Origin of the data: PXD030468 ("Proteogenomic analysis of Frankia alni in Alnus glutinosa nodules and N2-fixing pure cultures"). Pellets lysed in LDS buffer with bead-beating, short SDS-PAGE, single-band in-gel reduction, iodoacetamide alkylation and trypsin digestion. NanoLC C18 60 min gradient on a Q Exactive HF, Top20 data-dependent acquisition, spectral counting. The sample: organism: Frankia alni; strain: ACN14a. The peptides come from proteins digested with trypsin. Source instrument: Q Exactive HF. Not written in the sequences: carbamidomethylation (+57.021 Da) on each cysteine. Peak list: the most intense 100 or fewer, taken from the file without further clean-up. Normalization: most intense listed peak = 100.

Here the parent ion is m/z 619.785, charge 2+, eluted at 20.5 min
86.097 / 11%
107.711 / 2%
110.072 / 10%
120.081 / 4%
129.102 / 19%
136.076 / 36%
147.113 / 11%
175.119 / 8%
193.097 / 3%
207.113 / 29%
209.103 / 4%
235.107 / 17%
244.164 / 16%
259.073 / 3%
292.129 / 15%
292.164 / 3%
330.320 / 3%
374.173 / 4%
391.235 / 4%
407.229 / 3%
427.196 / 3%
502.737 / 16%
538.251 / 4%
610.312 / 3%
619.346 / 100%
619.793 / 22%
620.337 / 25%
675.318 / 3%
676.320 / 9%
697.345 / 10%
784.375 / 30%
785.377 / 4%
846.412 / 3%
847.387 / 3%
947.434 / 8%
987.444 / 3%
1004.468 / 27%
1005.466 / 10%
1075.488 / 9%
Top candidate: YAGYSSCFRK (99%)
Chemical formula: C55H79N15O16S; Share of listed intensity explained: 51%; Bonds covered: 7 of 9; Neutral mass: 1237.555 Da
What each peak is:
120.081	imm(F)
129.102	y1-H2O
136.076	imm(Y)
147.113	y1
207.113	a2
235.107	b2
292.129	b3
502.737	y8^2+
538.251	y9^2+
610.312	y4
697.345	y5
784.375	y6
785.377	y6 isotope
947.434	y7
987.444	y8-NH3
1004.468	y8
1005.466	y8 isotope
1075.488	y9